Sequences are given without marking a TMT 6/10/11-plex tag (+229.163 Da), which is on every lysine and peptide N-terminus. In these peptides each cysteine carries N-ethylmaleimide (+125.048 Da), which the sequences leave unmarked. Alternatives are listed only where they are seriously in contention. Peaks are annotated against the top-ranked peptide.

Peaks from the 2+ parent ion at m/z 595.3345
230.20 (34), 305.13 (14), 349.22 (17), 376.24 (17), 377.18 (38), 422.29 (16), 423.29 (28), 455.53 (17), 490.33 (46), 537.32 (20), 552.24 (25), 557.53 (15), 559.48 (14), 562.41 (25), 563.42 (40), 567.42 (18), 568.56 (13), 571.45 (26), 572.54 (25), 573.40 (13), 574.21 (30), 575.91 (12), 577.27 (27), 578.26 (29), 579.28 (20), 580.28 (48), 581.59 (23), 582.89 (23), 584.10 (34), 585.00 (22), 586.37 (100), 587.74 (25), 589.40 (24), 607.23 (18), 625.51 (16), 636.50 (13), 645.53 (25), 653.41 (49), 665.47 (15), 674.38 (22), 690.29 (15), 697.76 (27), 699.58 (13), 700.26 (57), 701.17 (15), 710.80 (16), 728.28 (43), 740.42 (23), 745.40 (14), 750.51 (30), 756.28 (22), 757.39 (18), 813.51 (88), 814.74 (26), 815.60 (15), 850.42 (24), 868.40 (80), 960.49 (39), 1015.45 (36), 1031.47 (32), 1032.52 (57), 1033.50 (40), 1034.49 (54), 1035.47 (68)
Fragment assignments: y4 at 537.32; y5 +Y at 700.26; y6 +L at 813.51; b1 +F at 377.18; b2 +L at 490.33; b3 +Y at 653.41; b4 +S at 740.42; b5 +Q at 868.40; b6 +F at 1015.45; y2-17 at 305.13; b5-18 at 850.42; a1 at 349.22; precursor-18(2+) at 586.37; y5 M+1 at 701.17
Top candidate: FLYSQFR
Estimated probability: 99%
Modifications: only the fixed ones
Theoretical neutral mass: 1188.6494 Da
Error: +4.2 ppm
Explained intensity: 32%
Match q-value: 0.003
Organism: Mus musculus
Measured neutral mass: 1188.654 Da
Residues the ladder does not order: none

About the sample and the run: Sample origin: Mus musculus. Tissue homogenized with TCEP and iodoacetamide or NEM alkylation, LysC/trypsin digestion, C18 SPE; nanoLC C18 180 min gradient, data-dependent MS/MS on Orbitrap (Fusion/Velos), some experiments with TMT SPS-MS3 quantitation. The enzyme used for digestion was trypsin. Instrument: LTQ Orbitrap Velos; fragmentation: CID. Expect fragment mass errors of up to 0.5 m/z.